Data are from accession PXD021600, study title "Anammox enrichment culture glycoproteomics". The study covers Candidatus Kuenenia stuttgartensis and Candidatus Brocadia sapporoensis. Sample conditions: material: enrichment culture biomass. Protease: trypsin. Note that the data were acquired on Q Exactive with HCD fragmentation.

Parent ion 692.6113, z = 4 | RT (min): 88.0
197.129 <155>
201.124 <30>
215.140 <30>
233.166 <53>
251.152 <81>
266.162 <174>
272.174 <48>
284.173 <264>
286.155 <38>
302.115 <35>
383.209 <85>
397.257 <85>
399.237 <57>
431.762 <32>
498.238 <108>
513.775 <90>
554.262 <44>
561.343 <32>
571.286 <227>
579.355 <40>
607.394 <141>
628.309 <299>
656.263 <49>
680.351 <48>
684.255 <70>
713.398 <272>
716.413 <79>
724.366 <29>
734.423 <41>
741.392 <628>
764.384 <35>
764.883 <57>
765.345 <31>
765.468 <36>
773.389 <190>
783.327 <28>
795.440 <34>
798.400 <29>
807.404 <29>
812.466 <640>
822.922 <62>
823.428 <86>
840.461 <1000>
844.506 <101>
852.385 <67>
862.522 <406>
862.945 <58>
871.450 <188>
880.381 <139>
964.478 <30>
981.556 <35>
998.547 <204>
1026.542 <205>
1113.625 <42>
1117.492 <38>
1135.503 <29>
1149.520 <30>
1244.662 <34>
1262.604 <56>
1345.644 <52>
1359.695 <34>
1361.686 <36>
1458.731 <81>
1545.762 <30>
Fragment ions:
284.173	y2
397.257	y3
607.394	y5
765.468	y7
862.522	y8
431.762	y8^2
1113.625	y10
1244.662	y11
1359.695	y12
680.351	y12^2
1545.762	y13
773.389	y13^2
822.922	y14^2
871.450	y15^2
399.237	b3
571.286	b5
628.309	b6
741.392	b7
840.461	b8
1026.542	b9
513.775	b9^2
266.162	y2-H2O
844.506	y8-H2O
764.384	y13-H2O^2
764.883	y13-NH3^2
862.945	y15-NH3^2
554.262	b5-NH3
724.366	b7-NH3
823.428	b8-NH3
713.398	a7
812.466	a8
998.547	a9
197.129	int(PV)
251.152	int(LH)
286.155	int(VW)
302.115	int(WD)
383.209	int(VWP)
498.238	int(PVWD)
579.355	int(PGTPIL)
Best candidate: RLEGDGLVWPVWDMNHPGTPILHK (confidence 99%)
Modifications: none
Monoisotopic mass: 2766.4064 Da
Mass error: +3.5 ppm
Bonds covered: 16 of 23
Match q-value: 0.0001
Residues whose order the peaks leave open: R1-E3, G4-D5, N15-H16, G18-T19, P20-I21, H23-K24